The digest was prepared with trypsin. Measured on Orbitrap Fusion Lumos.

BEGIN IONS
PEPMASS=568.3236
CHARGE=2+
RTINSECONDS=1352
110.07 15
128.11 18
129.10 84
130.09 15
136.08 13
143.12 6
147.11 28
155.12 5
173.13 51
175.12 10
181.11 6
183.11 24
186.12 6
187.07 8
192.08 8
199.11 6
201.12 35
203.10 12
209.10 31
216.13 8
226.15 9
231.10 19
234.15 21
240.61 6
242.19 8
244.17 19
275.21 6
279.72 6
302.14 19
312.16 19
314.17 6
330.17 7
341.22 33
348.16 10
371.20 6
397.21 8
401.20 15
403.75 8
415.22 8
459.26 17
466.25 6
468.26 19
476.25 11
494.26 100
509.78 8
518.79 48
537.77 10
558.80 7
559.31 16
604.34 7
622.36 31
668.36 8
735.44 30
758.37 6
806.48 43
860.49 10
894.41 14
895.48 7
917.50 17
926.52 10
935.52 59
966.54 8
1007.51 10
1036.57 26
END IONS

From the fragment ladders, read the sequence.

The precursor at m/z 568.3236 with charge 2+ has a neutral mass of 1134.633 Da.

y ladder, starting at 19.018 for water plus a proton, read from the C-terminus:
y1 147.11: +128.09 = K
y2 234.15: +87.04 = S
y3 397.21: +163.06 = Y
y4 494.26: +97.05 = P
y5 622.36: +128.10 = K
y6 735.44: +113.08 = L/I
y7 806.48: +71.04 = A
y8 935.52: +129.04 = E
y9 1036.57: +101.05 = T
From the end of the y ladder to the whole peptide (MH+): 99.07 = V

b ions in order from the N-terminus, measured from a proton (1.007):
b2 201.12: +200.11 = a mass that would fit L/I + S, or T + V
b3 330.17: +129.05 = E
b4 401.20: +71.03 = A

The peptide matched here is VTEALKPYSK; its mass is calculated as 1134.628 Da. Note that the steps do not separate L from I.

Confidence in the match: confident
Matched peaks: 494.26: y4; 129.10: y1-H2O; 935.52: y8; 173.13: a2; 518.79: y9++; 806.48: y7; 201.12: b2; 622.36: y5; 735.44: y6; 147.11: y1; 1036.57: y9; 183.11: b2-H2O; 234.15: y2; 302.14: int. TEA; 468.26: y8++; 231.10: int. TE; 312.16: b3-H2O; 917.50: y8-H2O; 459.26: y8-H2O++; 130.09: y1-NH3; 401.20: b4; 136.08: imm(Y); 203.10: int. TE-CO; 476.25: y4-H2O; 348.16: int. PYS; 226.15: int. KP; 415.22: int. TEAL; 403.75: y7++; 216.13: y2-H2O; 509.78: y9-H2O++; 242.19: int. LK; 397.21: y3; 604.34: y5-H2O; 330.17: b3; 314.17: int. EAL